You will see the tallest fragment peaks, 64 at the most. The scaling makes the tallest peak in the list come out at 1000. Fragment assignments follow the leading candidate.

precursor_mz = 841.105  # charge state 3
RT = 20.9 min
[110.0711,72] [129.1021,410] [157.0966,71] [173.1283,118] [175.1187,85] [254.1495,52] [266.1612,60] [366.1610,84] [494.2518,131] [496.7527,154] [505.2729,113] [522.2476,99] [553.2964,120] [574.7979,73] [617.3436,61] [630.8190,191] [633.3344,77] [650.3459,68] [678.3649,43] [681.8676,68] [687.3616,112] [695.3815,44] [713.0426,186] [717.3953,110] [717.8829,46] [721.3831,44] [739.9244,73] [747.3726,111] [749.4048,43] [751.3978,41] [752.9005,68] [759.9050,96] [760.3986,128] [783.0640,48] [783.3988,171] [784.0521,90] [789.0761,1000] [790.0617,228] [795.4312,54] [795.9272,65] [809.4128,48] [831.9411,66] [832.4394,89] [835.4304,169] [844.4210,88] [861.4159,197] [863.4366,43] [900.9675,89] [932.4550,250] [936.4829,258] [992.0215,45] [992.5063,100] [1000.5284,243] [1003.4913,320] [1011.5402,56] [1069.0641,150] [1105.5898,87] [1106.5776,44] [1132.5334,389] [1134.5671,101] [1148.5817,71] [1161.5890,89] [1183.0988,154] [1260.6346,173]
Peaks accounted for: {"175.1187": "y1 +R", "505.2729": "y5", "633.3344": "y6 +Q", "747.3726": "y7 +N", "861.4159": "y8 +N", "932.4550": "y9 +A", "1003.4913": "y10 +A", "1132.5334": "y11 +E", "1260.6346": "y12 +K", "630.8190": "y12++", "687.3616": "y13++ +I", "844.4210": "y16++ +ANE", "900.9675": "y17++ +L", "936.4829": "y18++ +A", "1000.5284": "y19++ +K", "1069.0641": "y20++ +H", "1134.5671": "y21++ +M", "1183.0988": "y22++ +P", "789.0761": "y22+++", "157.0966": "b2 +GV", "254.1495": "b3 +P", "522.2476": "b5 +MH", "650.3459": "b6 +K", "721.3831": "b7 +A", "1148.5817": "b11", "574.7979": "b11++", "695.3815": "b13++ +IK", "759.9050": "b14++ +E", "795.4312": "b15++ +A", "678.3649": "y13-H2O++", "992.0215": "y19-NH3++", "751.3978": "b14-NH3++", "129.1021": "a2", "494.2518": "a5", "835.4304": "parent-NH3+++", "266.1612": "int(HK)", "366.1610": "int(PMH)", "110.0711": "immonium H", "795.9272": "b15++ isotope"}
Likeliest peptide: GVPMHKALANEIKEAANNQGSSVR - 0.99
Mods: none
Formula: C105H177N35O35S
Calculated monoisotopic mass: 2520.2867 Da
Share of listed intensity explained: 72%
Bond coverage: 17 of 23
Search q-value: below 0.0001
Measured neutral mass: 2520.293 Da
Order not shown by the fragments: G1-V2, A9-E11, G20-V23

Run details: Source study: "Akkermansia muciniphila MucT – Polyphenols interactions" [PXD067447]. The biological material was derived from Akkermansia muciniphila ATCC BAA-835. The proteins underwent trypsin digestion. The measurements used Orbitrap Exploris 480 as the mass spectrometer and HCD for fragmentation.